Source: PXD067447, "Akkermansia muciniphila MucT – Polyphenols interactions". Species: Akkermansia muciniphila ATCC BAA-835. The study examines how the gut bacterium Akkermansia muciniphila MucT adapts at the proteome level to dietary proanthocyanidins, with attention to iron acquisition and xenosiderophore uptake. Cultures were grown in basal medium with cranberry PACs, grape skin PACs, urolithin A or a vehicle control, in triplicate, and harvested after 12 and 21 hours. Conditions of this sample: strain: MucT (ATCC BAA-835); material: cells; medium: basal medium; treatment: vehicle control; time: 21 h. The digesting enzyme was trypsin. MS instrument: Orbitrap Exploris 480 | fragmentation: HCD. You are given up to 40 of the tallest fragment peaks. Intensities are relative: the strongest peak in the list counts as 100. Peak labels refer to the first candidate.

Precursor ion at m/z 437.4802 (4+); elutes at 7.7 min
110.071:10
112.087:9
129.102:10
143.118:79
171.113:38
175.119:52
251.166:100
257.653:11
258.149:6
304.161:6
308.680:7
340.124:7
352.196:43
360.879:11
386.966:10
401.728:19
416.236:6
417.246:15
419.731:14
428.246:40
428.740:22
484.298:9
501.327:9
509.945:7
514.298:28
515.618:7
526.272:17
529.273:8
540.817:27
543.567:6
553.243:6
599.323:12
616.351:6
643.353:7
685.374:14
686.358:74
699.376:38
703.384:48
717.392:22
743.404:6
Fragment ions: 110.071 immonium H; 112.087 immonium R-NH3; 175.119 y1; 257.653 y4²⁺; 304.161 y2; 340.124 b3; 360.879 y9³⁺; 386.966 y13⁴⁺; 417.246 y3; 514.298 y4; 515.618 y13³⁺; 540.817 y9²⁺
Rank 1: SDHVNNPNRKAPLER
Estimated confidence: confident, 99%
Molecular formula: C72H119N27O24; Theoretical neutral mass: 1745.8921 Da; Explained intensity: 22%; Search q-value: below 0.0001; Taxon: Akkermansia muciniphila; Stretches of unproven order: S1-D2, V4-N6, P7-A11
Likely co-fragmented peptide: AVSDAVRR [z=2] - 171.113 b2; 501.327 y4; 616.351 y5; 699.376 b7; 703.384 y6